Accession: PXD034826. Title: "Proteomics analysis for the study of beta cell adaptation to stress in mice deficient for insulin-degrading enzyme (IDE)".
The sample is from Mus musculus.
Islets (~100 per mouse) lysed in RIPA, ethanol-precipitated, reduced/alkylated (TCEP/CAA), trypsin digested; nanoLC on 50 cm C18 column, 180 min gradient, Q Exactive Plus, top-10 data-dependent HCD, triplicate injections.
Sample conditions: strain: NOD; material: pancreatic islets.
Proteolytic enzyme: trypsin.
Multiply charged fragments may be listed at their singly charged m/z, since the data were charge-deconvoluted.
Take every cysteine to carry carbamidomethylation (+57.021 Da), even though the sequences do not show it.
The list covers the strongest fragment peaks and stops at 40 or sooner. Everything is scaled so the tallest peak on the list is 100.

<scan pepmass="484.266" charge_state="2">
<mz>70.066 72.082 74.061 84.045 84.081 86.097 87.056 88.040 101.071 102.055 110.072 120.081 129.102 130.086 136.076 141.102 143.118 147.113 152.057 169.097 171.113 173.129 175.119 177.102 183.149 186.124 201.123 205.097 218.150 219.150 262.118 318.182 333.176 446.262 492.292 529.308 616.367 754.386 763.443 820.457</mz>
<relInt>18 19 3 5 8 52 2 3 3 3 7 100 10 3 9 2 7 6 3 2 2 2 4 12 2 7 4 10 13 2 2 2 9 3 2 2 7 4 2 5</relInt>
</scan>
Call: FGFGLLN[+0.9840]AK 0.99
Mods: deamidation on N7
Formula: C47H70N10O12
Calculated mass: 966.5175 Da
Protein: Neuroendocrine convertase 1 (Pcsk1, P63239)
Organism: Mus musculus
Order taken from the database: G4-L5
What each peak is: 147.11 [y1 +K] | 218.15 [y2 +A] | 333.18 [y3 +N[+0.9840]] | 446.26 [y4 +L] | 616.37 [y6 +GL] | 820.46 [y8 +GF] | 205.10 [b2 +FG] | 129.10 [y1-H2O] | 130.09 [y1-NH3] | 201.12 [y2-NH3] | 177.10 [a2] | 143.12 [internal GL-CO] | 171.11 [internal GL] | 262.12 [internal GFG] | 318.18 [internal FGL] | 84.08 [Imm-K-NH3] | 86.10 [Imm-L/I] | 120.08 [Imm-F]